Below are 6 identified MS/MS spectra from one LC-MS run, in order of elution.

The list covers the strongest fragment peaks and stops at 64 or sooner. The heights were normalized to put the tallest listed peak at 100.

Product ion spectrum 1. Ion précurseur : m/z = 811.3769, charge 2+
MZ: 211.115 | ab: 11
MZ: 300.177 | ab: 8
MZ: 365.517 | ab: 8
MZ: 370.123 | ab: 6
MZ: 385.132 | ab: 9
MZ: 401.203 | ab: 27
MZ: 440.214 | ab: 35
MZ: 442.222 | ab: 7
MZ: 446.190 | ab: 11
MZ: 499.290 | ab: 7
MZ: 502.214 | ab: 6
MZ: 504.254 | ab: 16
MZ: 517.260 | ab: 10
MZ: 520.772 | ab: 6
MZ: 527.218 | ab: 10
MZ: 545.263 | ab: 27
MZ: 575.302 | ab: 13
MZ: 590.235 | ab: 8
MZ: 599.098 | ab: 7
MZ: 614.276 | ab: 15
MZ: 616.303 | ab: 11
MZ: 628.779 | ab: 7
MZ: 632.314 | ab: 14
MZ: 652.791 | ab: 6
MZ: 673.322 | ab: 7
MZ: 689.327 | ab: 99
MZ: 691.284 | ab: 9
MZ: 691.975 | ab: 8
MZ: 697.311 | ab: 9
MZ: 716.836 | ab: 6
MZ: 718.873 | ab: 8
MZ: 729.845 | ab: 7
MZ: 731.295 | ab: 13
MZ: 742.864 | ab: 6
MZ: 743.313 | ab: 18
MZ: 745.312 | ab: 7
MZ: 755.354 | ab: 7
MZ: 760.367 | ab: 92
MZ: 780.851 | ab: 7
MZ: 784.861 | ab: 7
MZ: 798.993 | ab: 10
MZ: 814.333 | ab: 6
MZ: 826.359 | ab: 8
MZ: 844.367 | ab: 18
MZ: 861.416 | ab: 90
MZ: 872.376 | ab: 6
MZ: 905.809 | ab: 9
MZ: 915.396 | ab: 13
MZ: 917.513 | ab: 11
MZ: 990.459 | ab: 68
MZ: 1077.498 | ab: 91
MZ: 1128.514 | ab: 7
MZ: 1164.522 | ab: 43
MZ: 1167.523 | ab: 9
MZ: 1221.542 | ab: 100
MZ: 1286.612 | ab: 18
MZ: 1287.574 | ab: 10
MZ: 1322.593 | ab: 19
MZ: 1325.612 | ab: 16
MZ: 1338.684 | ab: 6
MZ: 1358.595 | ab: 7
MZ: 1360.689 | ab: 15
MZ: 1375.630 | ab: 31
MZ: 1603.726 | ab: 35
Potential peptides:
  [+42.0106]-SVATGSSETAGGASGGGAR: 99%
Fragment matches:
1221.542,y15
689.327,y9
760.367,y10
1077.498,y13
861.416,y11
990.459,y12
1164.522,y14
440.214,b5-H2O
1375.630,y17-H2O
401.203,b4
545.263,b6
1322.593,y16
844.367,b9-H2O
743.313,b8-H2O
504.254,y6
614.276,b7-H2O
632.314,y8
915.396,b10-H2O
517.260,a6
697.311,y17 2+
1358.595,b17-H2O
652.791,y16-H2O 2+

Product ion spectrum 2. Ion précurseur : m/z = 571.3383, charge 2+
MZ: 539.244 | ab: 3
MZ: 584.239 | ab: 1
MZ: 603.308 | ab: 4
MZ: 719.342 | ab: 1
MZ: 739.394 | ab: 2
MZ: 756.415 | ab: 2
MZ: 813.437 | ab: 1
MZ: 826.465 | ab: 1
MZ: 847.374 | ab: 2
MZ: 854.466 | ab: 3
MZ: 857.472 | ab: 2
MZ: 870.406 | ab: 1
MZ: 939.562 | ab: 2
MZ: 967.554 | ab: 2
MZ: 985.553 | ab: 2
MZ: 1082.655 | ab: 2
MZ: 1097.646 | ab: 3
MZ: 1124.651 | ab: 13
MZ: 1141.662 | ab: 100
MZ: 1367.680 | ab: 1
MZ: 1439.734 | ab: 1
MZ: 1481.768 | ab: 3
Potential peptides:
  RKTPEELLR: 90%
Fragment matches:
1141.662,p
854.466,b7
756.415,y6
857.472,y7
985.553,y8
967.554,b8
739.394,y6-NH3

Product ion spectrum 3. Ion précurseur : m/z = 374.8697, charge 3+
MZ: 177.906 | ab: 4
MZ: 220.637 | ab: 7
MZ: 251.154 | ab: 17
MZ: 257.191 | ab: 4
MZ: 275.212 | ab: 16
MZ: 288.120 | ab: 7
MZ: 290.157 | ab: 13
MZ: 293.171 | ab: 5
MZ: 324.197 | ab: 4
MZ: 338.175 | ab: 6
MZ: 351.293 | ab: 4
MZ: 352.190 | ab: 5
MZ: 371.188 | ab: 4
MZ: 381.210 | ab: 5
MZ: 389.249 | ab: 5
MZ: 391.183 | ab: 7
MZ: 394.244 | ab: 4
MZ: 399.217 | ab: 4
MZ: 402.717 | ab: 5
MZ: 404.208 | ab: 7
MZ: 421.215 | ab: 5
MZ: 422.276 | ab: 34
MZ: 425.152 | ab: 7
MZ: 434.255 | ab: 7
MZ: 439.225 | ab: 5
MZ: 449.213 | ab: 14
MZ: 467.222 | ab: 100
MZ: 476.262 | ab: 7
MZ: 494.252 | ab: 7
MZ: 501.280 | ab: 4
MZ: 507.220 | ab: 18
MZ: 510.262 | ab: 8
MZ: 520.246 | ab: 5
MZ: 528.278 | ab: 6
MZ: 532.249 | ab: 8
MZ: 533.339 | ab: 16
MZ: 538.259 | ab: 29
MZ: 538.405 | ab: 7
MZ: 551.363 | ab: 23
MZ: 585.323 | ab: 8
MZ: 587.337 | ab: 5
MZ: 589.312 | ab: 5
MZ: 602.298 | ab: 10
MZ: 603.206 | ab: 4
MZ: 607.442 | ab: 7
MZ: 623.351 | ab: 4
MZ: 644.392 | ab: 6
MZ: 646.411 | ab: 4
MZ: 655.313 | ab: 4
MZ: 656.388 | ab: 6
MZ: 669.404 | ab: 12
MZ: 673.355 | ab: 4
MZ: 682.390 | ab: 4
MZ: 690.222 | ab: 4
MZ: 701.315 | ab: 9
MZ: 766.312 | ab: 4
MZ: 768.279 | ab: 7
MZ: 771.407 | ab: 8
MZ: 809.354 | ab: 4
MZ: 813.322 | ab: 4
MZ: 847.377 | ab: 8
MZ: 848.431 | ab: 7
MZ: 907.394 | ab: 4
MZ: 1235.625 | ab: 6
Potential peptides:
  HLTDAYFKK: 99%
Fragment matches:
467.222,b4
422.276,y3
538.259,b5
251.154,b2
275.212,y2
449.213,b4-H2O
701.315,b6
771.407,y6
288.120,internal TDA
656.388,y5
293.171,y4 2+
520.246,b5-H2O
324.197,a3

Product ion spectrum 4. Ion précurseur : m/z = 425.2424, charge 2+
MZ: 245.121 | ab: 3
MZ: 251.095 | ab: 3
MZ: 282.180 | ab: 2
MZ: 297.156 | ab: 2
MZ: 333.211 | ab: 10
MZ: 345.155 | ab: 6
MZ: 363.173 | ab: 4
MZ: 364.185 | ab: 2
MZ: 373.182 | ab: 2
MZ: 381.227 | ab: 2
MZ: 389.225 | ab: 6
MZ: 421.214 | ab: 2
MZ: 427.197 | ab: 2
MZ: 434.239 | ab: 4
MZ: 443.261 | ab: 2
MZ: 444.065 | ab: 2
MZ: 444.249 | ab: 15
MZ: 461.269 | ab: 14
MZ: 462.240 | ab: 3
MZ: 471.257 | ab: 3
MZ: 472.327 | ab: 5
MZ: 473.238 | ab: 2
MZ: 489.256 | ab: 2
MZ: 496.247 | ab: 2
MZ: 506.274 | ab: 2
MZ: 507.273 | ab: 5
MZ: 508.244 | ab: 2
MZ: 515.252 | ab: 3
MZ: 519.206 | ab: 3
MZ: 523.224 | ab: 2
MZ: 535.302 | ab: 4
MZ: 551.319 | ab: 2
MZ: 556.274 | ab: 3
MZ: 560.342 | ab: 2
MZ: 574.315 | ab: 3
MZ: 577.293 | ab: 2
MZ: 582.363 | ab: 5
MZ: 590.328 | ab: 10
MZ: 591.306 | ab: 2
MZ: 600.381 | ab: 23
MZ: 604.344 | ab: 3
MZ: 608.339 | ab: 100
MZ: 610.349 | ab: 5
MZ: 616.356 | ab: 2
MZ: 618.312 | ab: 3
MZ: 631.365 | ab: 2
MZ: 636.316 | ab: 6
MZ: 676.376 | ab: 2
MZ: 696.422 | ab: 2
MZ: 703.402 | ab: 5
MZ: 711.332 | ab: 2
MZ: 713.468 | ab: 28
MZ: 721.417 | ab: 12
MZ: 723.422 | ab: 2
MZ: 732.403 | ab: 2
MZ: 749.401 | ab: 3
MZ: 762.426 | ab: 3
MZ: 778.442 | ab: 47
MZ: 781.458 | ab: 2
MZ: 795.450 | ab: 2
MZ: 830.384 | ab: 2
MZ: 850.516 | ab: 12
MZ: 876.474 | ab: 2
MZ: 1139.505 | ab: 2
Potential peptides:
  AGIFQSVK: 99%
Fragment matches:
608.339,y5
778.442,y7
444.249,y4-NH3
461.269,y4
721.417,y6
590.328,y5-H2O
333.211,y3
703.402,y6-H2O
443.261,y4-H2O
591.306,y5-NH3

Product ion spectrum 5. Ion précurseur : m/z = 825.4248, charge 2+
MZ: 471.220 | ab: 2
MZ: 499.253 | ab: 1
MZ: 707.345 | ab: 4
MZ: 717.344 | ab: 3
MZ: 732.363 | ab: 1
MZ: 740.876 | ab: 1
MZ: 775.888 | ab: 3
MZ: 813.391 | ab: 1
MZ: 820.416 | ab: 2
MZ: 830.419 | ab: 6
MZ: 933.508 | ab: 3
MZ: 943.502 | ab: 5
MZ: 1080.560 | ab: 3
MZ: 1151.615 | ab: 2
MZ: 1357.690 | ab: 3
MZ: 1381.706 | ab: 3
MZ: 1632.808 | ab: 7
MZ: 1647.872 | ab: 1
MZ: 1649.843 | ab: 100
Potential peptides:
  VAVNDAHLLQYNHR: 90%
Fragment matches:
1649.843,p
830.419,y6
943.502,y7
707.345,b7
933.508,b9
775.888,y13 2+
717.344,y5
1080.560,y8
1151.615,y9
820.416,b8
499.253,b5
813.391,y6-NH3

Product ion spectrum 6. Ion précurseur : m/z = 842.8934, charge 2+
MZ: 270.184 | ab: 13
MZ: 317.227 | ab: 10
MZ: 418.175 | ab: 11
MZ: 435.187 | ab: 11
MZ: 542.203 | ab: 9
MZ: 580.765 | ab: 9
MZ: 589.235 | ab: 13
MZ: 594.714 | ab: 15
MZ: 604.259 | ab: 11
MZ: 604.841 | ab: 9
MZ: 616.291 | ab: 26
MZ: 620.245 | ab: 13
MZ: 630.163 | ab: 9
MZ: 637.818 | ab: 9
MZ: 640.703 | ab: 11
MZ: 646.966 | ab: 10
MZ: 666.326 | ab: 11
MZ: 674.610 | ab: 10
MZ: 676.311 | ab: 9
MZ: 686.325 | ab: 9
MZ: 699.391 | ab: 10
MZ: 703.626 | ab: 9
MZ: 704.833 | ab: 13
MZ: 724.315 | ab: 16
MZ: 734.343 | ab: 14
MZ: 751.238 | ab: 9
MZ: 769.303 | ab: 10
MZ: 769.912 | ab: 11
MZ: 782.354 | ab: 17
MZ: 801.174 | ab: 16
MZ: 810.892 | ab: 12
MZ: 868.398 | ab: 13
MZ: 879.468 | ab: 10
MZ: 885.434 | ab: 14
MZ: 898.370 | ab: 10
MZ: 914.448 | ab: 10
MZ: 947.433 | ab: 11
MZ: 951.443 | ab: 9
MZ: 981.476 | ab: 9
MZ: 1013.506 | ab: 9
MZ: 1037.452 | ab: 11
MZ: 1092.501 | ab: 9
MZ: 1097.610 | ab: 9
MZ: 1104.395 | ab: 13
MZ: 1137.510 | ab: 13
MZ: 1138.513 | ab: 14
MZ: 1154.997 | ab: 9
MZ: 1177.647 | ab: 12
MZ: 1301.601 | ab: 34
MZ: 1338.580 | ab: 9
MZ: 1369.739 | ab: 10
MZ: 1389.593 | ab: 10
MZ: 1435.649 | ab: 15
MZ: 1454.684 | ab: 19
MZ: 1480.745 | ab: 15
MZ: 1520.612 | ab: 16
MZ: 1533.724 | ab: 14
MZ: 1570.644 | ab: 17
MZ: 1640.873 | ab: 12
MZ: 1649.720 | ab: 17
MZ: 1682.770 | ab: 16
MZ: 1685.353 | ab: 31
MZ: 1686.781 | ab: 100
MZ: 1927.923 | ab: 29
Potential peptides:
  IM[+15.9949]SSIGEGIDFSQER: 90%
Fragment matches:
1138.513,y10 isotope
734.343,b7
1137.510,y10
810.892,p-CH4SO 2+
666.326,y5
435.187,b4
951.443,y8

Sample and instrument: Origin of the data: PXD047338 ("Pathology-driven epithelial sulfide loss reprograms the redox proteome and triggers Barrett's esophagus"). The sample is from Homo sapiens. Recorded for this sample: material: esophageal biopsy. Enzymatic digestion was performed using trypsin. Recorded on timsTOF Pro 2.